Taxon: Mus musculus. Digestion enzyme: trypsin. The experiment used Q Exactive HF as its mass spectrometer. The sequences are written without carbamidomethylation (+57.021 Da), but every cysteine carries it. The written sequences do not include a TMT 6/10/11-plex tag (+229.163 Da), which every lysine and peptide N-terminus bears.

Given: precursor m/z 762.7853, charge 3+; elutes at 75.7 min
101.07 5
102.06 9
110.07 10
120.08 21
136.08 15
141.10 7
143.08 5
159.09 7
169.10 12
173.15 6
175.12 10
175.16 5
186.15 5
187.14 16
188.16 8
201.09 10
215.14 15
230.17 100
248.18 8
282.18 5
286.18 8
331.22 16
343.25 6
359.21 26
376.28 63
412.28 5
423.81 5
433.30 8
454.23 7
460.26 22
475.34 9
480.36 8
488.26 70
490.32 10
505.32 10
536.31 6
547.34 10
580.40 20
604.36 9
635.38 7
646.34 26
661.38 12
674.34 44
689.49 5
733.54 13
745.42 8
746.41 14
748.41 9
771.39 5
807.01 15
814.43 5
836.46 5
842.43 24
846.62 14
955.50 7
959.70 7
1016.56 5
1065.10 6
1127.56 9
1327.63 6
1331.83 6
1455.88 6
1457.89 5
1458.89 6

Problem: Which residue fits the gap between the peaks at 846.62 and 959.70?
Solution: Delta = 113.08; match: leucine or isoleucine (L/I) (residue mass 113.08).

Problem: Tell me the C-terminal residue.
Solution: K, that is, lysine.

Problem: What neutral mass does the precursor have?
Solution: Taking the proton mass 1.00728 off the m/z and then multiplying by 3 gives 2285.334 Da.

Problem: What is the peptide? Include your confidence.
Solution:
1) EEWPALGDAEILKK	99%

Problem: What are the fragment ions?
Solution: 102.06 Imm-E, 141.10 int(PA-CO), 159.09 Imm-W, 169.10 int(PA), 201.09 int(AE), 230.17 tag ion, 282.18 int(PAL), 331.22 a1, 359.21 b1, 376.28 y1, 423.81 y3++, 454.23 int(PALGD), 460.26 a2, 480.36 y4++, 488.26 b2, 580.40 y6++, 646.34 a3, 674.34 b3, 733.54 y2, 771.39 b4, 807.01 y11++, 814.43 a5, 842.43 b5, 846.62 y3, 955.50 b6, 959.70 y4, 1127.56 b8, 1327.63 b10, 1331.83 y8

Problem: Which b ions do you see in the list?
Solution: b1, b2, b3, b4, b5, b6, b8 and b10.

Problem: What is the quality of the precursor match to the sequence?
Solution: Calculated m/z 762.7819 implies an error of +4.4 ppm.